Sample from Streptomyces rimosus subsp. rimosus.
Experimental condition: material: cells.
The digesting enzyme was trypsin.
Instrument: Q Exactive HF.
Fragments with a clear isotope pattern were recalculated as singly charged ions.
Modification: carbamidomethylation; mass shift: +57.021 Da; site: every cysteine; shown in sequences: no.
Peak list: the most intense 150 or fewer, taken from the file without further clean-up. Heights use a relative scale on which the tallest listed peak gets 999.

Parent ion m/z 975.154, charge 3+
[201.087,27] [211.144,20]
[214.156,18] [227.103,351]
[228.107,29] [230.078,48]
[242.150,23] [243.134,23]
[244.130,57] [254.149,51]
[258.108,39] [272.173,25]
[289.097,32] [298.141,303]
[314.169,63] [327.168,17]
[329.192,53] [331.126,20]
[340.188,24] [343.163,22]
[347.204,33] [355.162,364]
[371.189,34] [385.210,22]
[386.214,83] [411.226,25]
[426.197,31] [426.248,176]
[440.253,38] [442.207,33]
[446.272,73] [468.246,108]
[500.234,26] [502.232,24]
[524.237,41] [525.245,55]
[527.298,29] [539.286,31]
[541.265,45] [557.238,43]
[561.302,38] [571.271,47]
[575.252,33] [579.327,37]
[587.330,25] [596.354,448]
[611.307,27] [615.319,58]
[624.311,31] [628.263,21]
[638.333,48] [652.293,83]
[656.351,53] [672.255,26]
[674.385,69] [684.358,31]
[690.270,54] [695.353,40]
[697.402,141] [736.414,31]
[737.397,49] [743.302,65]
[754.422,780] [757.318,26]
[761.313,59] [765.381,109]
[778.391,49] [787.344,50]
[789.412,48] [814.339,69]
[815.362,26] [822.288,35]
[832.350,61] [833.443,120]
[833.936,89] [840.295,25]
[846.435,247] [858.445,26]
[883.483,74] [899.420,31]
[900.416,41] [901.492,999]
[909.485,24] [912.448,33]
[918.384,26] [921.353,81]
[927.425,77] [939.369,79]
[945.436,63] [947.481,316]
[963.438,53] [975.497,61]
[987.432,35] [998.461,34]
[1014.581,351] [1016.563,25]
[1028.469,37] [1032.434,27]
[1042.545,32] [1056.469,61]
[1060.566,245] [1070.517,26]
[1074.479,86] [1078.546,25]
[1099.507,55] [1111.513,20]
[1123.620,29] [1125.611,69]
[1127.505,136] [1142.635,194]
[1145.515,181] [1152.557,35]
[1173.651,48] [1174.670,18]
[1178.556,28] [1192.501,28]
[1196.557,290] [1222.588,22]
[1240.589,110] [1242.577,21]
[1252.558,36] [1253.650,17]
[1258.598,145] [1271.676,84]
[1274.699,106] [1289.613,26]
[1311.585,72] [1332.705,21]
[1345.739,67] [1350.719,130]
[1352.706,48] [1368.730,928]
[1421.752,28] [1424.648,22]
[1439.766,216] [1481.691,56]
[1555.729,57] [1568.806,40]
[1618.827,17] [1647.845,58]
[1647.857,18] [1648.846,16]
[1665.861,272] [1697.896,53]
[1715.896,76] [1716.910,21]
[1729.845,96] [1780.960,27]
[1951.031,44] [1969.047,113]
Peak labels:
- 201.087: int. EA
- 211.144: int. LP
- 214.156: int. QL-CO
- 227.103: int. PE
- 228.107: int. PE M+1
- 242.150: int. QL
- 243.134: int. LE
- 258.108: int. EQ
- 272.173: y2
- 298.141: int. PEA
- 314.169: int. ALE
- 329.192: y3
- 331.126: b4
- 340.188: int. LPE
- 355.162: int. PEQ
- 385.210: int. AALE
- 386.214: y4
- 411.226: int. EALP
- 426.197: int. APEQ
- 468.246: int. PEQL
- 524.237: int. PEAPE
- 557.238: b6-H2O
- 575.252: b6
- 579.327: y6-NH3
- 596.354: y6
- 615.319: int. PEQLF
- 652.293: int. PEAPEQ
- 690.270: b7
- 697.402: y7
- 736.414: y8-H2O
- 737.397: y8-NH3
- 743.302: b8-H2O
- 754.422: y8
- 761.313: b8
- 814.339: b9-H2O
- 832.350: b9
- 833.443: y16(2+)
- 883.483: y9-H2O
- 901.492: y9
- 927.425: b10-H2O
- 945.436: b10
- 1014.581: y10
- 1056.469: b11-H2O
- 1074.479: b11
- 1125.611: y11-NH3
- 1127.505: b12-H2O
- 1142.635: y11
- 1145.515: b12
- 1240.589: b13-H2O
- 1253.650: y12-H2O
- 1258.598: b13
- 1271.676: y12
- 1350.719: y13-H2O
- 1368.730: y13
- 1421.752: y14-H2O
- 1439.766: y14
- 1555.729: b16
- 1568.806: y15
- 1647.845: y16-H2O
- 1648.846: y16-H2O M+1
- 1665.861: y16
Hits:
#1 GTGDMLDAALEALPEAPEQLFGTPLGGPR (prob. 0.99)
Elemental formula: C128H203N33O43S
Calculated mass: 2922.4433 Da
Bonds covered: 22 of 28
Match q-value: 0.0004
Measured neutral mass: 2922.440 Da